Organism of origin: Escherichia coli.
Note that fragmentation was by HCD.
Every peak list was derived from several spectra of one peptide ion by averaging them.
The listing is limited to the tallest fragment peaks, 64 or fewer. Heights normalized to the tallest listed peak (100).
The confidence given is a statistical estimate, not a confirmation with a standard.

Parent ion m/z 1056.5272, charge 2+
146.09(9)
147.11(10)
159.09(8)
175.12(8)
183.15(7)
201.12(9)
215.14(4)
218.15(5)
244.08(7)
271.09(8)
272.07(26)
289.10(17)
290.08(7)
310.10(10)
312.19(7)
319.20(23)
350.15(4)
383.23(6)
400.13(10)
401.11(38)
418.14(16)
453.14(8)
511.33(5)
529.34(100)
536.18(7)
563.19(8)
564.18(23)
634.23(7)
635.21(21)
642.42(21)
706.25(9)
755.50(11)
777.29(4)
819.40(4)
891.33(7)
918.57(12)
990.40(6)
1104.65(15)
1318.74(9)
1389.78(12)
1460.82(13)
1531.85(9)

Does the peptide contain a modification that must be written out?
Yes - carbamidomethylation on C2.

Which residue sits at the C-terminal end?
Lysine [K].

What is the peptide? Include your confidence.
QC(cam)EYAAADVWYLLPITAK
P(correct): 99%

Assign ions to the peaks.
147.11 y1, 159.09 imm W, 201.12 y2-NH3, 215.14 internal-IT, 218.15 y2, 271.09 b2-H2O, 272.07 b2-NH3, 289.10 b2, 290.08 internal-C(cam)E, 312.19 internal-PIT, 319.20 y3, 350.15 internal-WY, 383.23 internal-PITA, 400.13 b3-H2O, 401.11 b3-NH3, 418.14 b3, 453.14 internal-C(cam)EY, 511.33 y5-H2O, 529.34 y5, 563.19 b4-H2O, 564.18 b4-NH3, 634.23 b5-H2O, 635.21 b5-NH3, 642.42 y6, 706.25 b6-NH3, 755.50 y7, 777.29 b7-NH3, 891.33 b8-H2O, 918.57 y8, 990.40 b9-H2O, 1104.65 y9, 1318.74 y11, 1389.78 y12, 1460.82 y13, 1531.85 y14

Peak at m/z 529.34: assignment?
The ion at m/z 529.34 is y5, corresponding to the last 5 residues (PITAK), charge 1+.

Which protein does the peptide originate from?
Ribonuclease D (rnd, P09155), residues 148 to 165.

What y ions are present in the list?
y1, y2, y3, y5, y6, y7, y8, y9, y11, y12, y13 and y14.

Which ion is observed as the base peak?
m/z 529.34: y5, the last 5 residues (PITAK), charge 1+.